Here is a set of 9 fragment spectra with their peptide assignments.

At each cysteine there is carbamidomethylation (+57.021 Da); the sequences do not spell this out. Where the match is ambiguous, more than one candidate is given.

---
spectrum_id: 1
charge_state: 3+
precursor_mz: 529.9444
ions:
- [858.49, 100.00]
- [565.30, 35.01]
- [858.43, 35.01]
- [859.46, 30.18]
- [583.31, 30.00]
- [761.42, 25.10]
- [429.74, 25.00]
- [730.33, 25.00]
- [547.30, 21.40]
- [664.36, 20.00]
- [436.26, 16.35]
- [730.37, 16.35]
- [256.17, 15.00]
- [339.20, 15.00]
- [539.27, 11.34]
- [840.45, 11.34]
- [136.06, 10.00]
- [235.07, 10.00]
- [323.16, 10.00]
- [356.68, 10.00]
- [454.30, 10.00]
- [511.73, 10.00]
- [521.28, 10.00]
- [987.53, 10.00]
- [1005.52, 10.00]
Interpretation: RVPETM[Oxidation]PPQLFEK (confidence 0.90)
Formula: C71H114N18O21S
Ion assignments: 858.49 [y(7)] | 565.30 [b(5)-H2O] | 583.31 [b(5)] | 761.42 [y(6)] | 429.74 [y(7)^2] | 664.36 [y(5)] | 436.26 [internal PPQL] | 256.17 [b(2)] | 840.45 [y(7)-H2O] | 1005.52 [y(8)]

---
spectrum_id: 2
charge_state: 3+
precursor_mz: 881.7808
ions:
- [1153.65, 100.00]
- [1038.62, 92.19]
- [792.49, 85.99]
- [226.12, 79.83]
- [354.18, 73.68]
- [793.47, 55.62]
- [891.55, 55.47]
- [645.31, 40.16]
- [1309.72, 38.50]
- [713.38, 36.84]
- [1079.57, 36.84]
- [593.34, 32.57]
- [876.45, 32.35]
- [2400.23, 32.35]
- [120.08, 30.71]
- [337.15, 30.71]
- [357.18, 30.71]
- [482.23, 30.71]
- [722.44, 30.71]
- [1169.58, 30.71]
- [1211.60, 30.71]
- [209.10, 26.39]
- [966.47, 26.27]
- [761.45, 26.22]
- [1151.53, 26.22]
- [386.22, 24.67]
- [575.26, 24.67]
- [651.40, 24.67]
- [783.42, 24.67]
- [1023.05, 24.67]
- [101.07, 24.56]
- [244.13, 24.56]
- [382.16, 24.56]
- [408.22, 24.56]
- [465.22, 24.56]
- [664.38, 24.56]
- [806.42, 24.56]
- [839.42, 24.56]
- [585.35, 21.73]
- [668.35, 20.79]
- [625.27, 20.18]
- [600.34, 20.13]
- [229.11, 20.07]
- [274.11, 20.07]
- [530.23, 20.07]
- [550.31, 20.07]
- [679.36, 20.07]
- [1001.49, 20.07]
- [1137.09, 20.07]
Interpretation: DKQDLIFGCEQGVDFVAASFIRK (confidence 0.90)
Formula: C118H183N31O36S
Ion assignments: 1153.65 [y(10)] | 1038.62 [y(9)] | 792.49 [y(7)] | 226.12 [b(2)-H2O] | 354.18 [b(3)-H2O] | 891.55 [y(8)] | 1309.72 [y(12)] | 713.38 [b(6)] | 2400.23 [y(21)] | 120.08 [imm F] | 357.18 [internal QDL] | 101.07 [imm Q] | 244.13 [b(2)]

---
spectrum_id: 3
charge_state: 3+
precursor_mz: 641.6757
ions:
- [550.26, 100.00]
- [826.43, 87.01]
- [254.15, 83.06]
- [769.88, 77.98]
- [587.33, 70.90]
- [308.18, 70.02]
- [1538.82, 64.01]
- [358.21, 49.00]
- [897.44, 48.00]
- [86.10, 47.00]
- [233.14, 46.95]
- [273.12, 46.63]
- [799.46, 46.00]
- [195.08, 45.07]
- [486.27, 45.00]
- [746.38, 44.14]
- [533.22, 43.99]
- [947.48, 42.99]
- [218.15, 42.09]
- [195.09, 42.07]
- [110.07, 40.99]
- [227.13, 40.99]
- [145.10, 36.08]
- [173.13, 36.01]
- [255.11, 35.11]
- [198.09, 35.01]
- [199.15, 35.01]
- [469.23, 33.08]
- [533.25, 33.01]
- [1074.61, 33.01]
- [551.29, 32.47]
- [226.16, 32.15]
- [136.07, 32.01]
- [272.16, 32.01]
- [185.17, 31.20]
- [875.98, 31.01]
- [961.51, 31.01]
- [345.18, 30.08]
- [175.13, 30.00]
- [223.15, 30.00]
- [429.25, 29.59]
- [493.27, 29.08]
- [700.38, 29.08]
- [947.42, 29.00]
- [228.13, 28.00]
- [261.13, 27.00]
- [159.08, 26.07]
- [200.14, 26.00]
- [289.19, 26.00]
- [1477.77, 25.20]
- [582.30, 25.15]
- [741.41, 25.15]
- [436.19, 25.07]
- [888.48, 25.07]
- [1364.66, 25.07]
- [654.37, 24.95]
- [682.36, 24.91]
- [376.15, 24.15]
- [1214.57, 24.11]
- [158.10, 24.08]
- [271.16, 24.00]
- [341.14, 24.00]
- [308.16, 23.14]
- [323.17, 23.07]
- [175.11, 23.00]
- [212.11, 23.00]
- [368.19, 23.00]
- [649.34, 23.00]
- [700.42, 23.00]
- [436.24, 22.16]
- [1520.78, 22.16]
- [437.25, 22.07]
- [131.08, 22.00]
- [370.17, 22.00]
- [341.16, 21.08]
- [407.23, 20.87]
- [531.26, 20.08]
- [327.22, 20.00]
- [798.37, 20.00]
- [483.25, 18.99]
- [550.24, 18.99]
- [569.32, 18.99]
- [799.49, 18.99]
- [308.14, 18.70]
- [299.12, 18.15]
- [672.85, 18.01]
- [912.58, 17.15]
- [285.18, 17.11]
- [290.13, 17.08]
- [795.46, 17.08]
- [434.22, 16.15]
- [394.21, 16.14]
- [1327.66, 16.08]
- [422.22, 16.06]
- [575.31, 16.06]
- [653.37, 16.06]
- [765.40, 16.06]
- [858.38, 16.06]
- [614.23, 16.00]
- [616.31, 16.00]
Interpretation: ATVLGHIQRGGSPVPYDR (confidence 0.90)
Formula: C84H135N27O25
Ion assignments: 550.26 [y(4)] | 826.43 [y(15)^2] | 254.15 [b(3)-H2O] | 86.10 [imm L/I] | 273.12 [y(2)-NH3] | 746.38 [y(6)] | 947.48 [y(9)] | 110.07 [imm H] | 551.29 [y(15)^3] | 272.16 [b(3)] | 875.98 [y(16)^2] | 436.19 [y(3)-NH3] | 376.15 [internal PYD] | 1214.57 [y(11)-NH3] | 1520.78 [y(14)-H2O] | 672.85 [y(12)^2] | 1327.66 [y(12)-NH3] | 616.31 [y(11)^2]

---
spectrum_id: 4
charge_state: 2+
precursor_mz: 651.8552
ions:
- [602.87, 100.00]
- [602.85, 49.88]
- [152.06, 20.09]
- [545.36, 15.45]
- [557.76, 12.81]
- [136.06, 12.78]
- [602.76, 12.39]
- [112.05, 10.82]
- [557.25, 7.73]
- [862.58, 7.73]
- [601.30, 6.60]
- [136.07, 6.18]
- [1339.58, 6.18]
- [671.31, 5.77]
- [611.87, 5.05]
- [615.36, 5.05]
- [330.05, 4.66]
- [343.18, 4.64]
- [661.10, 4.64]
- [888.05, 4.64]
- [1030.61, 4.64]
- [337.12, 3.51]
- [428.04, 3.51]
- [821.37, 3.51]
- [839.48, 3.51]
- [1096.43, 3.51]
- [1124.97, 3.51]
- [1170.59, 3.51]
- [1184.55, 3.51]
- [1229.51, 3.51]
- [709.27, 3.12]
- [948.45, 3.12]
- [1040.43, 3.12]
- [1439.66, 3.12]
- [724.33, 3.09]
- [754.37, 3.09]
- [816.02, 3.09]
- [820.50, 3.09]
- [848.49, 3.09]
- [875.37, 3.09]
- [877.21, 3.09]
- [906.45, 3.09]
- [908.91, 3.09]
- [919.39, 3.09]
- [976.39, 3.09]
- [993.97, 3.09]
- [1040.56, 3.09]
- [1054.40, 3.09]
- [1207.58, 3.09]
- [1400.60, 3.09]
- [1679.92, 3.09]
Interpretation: DARPPLVVIS[Phospho]R (confidence 0.90)
Formula: C54H96N17O18P
Ion assignments: 602.85 [p-H3PO4^2] | 343.18 [b(3)] | 1030.61 [b(10)-H3PO4] | 820.50 [a(8)] | 848.49 [b(8)]

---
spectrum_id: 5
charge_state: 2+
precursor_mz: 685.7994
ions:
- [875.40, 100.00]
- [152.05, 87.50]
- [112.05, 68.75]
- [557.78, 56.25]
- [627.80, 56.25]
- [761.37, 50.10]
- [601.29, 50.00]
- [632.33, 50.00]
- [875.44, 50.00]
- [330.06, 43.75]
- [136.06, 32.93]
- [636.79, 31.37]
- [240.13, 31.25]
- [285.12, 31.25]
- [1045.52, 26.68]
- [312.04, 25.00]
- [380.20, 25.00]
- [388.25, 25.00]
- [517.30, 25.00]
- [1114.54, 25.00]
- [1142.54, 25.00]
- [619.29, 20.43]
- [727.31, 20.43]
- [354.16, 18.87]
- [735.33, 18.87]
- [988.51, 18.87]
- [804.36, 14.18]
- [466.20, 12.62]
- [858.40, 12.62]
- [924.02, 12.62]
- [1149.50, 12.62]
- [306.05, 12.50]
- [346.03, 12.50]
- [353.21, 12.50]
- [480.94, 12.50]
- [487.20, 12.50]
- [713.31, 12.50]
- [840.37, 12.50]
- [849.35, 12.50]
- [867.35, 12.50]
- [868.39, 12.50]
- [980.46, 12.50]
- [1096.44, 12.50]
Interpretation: ASS[Phospho]GLNEDEIQK (confidence 0.90); alternatively AS[Phospho]SGLNEDEIQK (confidence 0.05)
These differ only in where the modification sits.
Formula: C52H88N15O26P
Ion assignments (first sequence): 875.40 [y(7)] | 557.78 [y(10)-H3PO4^2] | 761.37 [y(6)] | 601.29 [y(11)-H3PO4^2] | 632.33 [y(5)] | 636.79 [p-H3PO4^2] | 285.12 [b(4)-H3PO4] | 1045.52 [y(9)] | 388.25 [y(3)] | 517.30 [y(4)] | 1114.54 [y(10)-H3PO4] | 988.51 [y(8)] | 858.40 [y(7)-NH3]

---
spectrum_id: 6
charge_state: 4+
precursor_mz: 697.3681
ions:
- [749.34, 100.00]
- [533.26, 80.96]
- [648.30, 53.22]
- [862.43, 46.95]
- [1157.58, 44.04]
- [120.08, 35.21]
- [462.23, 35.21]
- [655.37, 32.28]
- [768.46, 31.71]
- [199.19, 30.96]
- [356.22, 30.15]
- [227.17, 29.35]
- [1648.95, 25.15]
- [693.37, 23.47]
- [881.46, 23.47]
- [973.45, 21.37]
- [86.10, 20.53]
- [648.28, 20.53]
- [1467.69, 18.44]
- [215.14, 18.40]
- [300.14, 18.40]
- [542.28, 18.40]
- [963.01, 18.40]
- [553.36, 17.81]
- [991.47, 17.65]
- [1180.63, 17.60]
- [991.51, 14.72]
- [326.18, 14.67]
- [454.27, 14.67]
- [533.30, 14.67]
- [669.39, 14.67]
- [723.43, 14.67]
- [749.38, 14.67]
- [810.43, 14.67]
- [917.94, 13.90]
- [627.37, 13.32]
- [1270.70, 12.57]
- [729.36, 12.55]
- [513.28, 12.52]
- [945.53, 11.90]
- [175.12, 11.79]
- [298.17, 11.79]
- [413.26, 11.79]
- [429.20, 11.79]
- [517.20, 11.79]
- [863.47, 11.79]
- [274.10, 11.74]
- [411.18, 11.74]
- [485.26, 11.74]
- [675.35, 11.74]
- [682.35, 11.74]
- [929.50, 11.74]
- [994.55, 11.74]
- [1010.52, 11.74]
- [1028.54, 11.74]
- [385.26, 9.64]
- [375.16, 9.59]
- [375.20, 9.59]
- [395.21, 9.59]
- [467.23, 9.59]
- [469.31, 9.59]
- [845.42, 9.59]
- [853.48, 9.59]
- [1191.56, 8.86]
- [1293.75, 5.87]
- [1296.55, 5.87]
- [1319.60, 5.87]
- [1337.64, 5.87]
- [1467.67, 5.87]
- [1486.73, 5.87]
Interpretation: ILEIEGLPDLKVEQAFELTDASAER (confidence 0.99)
Formula: C123H200N30O43
Ion assignments: 749.34 [y(7)] | 533.26 [y(5)] | 648.30 [y(6)] | 862.43 [y(8)] | 120.08 [imm F] | 462.23 [y(4)] | 655.37 [b(6)] | 768.46 [b(7)] | 356.22 [b(3)] | 227.17 [b(2)] | 973.45 [y(9)-H2O] | 86.10 [imm L/I] | 215.14 [internal LT] | 963.01 [b(17)^2] | 991.47 [y(9)] | 627.37 [a(6)] | 429.20 [internal EIEG] | 274.10 [internal DAS] | 375.20 [y(3)] | 469.31 [b(4)] | 1191.56 [y(11)-H2O] | 1319.60 [y(12)-H2O] | 1337.64 [y(12)]

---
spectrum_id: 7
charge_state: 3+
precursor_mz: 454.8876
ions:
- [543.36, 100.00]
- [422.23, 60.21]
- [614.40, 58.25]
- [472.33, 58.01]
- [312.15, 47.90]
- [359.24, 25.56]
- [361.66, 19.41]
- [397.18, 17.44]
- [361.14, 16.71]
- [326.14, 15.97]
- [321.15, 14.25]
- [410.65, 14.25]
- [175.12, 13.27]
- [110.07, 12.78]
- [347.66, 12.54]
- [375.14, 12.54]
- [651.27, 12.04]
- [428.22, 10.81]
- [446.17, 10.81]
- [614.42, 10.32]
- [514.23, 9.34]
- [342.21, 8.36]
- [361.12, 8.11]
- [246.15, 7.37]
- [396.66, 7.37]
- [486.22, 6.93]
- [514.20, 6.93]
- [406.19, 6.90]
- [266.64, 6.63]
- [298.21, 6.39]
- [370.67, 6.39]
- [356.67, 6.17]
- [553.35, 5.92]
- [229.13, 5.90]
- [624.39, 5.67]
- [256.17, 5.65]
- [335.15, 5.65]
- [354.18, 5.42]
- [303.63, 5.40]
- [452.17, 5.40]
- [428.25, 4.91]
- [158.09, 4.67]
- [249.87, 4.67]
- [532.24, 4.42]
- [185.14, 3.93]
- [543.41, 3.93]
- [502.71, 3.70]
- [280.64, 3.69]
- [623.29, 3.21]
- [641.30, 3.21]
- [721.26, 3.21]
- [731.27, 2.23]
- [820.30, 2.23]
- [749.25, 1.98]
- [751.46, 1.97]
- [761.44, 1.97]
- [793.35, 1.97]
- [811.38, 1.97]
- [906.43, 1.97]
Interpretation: GGRT[Phospho]CHAAIIAR (confidence 0.99)
Formula: C52H92N21O18PS
Ion assignments: 543.36 [y(5)] | 422.23 [p-H3PO4^3] | 614.40 [y(6)] | 472.33 [y(4)] | 359.24 [y(3)] | 361.66 [b(7)-H3PO4^2] | 397.18 [b(8)-H3PO4^2] | 326.14 [b(6)-H3PO4^2] | 410.65 [b(7)^2] | 175.12 [y(1)] | 110.07 [imm H] | 651.27 [b(6)-H3PO4] | 446.17 [b(8)^2] | 342.21 [y(3)-NH3] | 246.15 [y(2)] | 229.13 [y(2)-NH3] | 354.18 [b(4)-H3PO4] | 452.17 [b(4)] | 158.09 [y(1)-NH3] | 502.71 [b(9)^2] | 721.26 [a(6)] | 820.30 [b(7)] | 749.25 [b(6)] | 751.46 [y(7)] | 793.35 [b(8)-H3PO4] | 906.43 [b(9)-H3PO4]

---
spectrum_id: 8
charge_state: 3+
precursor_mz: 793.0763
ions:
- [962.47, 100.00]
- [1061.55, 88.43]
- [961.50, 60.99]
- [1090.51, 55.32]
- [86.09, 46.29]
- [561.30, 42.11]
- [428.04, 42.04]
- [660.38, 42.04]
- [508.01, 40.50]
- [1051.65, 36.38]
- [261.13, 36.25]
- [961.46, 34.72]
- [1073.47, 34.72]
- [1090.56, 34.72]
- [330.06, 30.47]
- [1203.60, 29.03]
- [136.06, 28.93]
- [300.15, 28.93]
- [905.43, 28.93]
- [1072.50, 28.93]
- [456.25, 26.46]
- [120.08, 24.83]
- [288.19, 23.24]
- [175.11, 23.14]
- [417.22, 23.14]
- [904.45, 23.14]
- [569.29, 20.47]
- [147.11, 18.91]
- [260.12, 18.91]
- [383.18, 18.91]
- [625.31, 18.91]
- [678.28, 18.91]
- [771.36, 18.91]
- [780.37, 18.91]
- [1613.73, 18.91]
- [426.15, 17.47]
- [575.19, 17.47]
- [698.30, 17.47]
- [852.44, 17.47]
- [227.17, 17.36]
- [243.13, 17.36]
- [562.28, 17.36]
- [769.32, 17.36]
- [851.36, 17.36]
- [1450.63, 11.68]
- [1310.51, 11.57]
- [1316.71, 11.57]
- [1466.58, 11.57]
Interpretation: FVSTNGNLEVILEGEDVSGEIR (confidence 0.90)
Formula: C102H165N27O38
Ion assignments: 962.47 [b(9)] | 1061.55 [b(10)] | 1090.51 [y(10)] | 86.09 [imm L/I] | 561.30 [y(5)] | 660.38 [y(6)] | 961.46 [y(9)] | 1073.47 [y(10)-NH3] | 1203.60 [y(11)] | 1072.50 [y(10)-H2O] | 456.25 [y(4)-H2O] | 417.22 [b(4)-H2O] | 904.45 [y(8)]

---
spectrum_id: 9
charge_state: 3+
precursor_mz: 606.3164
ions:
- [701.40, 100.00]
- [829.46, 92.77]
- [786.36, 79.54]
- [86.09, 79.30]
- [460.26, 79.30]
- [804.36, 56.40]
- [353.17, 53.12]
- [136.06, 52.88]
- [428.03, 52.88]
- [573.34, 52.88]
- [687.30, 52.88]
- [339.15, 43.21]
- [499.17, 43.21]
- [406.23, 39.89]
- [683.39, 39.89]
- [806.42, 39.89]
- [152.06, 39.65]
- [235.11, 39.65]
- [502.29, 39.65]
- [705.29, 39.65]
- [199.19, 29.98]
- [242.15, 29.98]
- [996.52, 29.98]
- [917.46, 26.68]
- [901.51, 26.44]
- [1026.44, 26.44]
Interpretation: EM[Oxidation]NGSLGVLAQQLQNAK (confidence 0.90)
Formula: C75H129N23O27S
Ion assignments: 701.40 [y(6)] | 829.46 [y(7)] | 786.36 [b(8)-H2O] | 460.26 [y(4)] | 804.36 [b(8)] | 573.34 [y(5)] | 705.29 [b(7)] | 917.46 [b(9)]

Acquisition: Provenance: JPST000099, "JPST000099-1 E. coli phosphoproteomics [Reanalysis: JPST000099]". The sample analysed here came from Escherichia coli. The enzyme used for digestion was trypsin. Analysis was carried out on TripleTOF 5600.